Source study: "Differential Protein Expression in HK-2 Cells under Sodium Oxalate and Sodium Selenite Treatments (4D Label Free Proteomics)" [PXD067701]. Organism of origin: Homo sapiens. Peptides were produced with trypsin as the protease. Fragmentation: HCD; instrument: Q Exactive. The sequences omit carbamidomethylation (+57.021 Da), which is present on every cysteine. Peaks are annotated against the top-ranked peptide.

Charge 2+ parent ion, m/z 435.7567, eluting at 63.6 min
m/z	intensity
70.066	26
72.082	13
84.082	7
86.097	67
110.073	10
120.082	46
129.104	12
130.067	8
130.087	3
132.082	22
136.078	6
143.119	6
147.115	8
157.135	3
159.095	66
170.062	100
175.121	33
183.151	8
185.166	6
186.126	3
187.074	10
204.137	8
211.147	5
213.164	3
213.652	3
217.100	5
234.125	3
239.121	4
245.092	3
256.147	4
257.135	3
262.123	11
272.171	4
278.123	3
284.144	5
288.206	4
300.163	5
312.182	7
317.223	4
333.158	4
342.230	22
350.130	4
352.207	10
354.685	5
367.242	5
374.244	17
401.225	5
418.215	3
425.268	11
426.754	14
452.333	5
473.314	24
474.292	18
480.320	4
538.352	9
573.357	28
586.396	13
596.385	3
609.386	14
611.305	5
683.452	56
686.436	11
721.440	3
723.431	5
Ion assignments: 175.121 = y1 +R; 312.182 = y2 +H; 425.268 = y3 +I; 538.352 = y4 +I; 609.386 = y5 +A; 723.431 = y6 +N; 262.123 = b2 +FN; 333.158 = b3 +A; 245.092 = b2-NH3; 234.125 = a2; 426.754 = precursor-H2O^2; 86.097 = immonium L/I; 110.073 = immonium H; 120.082 = immonium F
First choice: FNAIIHR (confidence 0.45); FNALIHR (confidence 0.45)
Precursor neutral mass: 869.499 Da